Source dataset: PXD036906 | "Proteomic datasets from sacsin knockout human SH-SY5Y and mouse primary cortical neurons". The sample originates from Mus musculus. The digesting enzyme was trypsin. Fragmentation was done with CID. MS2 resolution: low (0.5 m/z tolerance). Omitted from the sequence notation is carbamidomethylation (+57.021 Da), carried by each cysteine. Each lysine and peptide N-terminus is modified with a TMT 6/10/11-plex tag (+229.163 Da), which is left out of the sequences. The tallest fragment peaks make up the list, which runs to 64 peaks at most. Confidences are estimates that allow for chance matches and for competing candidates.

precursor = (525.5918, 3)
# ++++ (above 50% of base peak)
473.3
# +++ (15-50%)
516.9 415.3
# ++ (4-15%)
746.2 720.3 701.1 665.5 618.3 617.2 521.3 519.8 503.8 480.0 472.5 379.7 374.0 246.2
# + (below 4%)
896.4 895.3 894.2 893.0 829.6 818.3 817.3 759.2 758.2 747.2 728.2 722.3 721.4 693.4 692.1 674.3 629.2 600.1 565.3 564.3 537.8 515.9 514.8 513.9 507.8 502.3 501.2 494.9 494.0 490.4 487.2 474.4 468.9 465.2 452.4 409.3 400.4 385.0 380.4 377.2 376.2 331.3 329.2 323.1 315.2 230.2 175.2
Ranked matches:
  AEAQEAEDQQAR [almost certain, 99%]
Precursor error: +0.0 ppm
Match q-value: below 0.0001
Neutral mass: 1573.754 Da
Fragment ions: 175.2 [y1 +R], 246.2 [y2 +A], 374.0 [y3 +Q], 502.3 [y4 +Q], 617.2 [y5 +D], 746.2 [y6 +E], 817.3 [y7 +A], 409.3 [y7++], 629.2 [b4], 758.2 [b5 +E], 379.7 [b5++], 415.3 [b6++ +A], 480.0 [b7++ +E], 701.1 [b11++], 473.3 [a3], 519.8 [precursor-H2O+++], 747.2 [y6 isotope], 759.2 [b5 isotope], 818.3 [y7 isotope]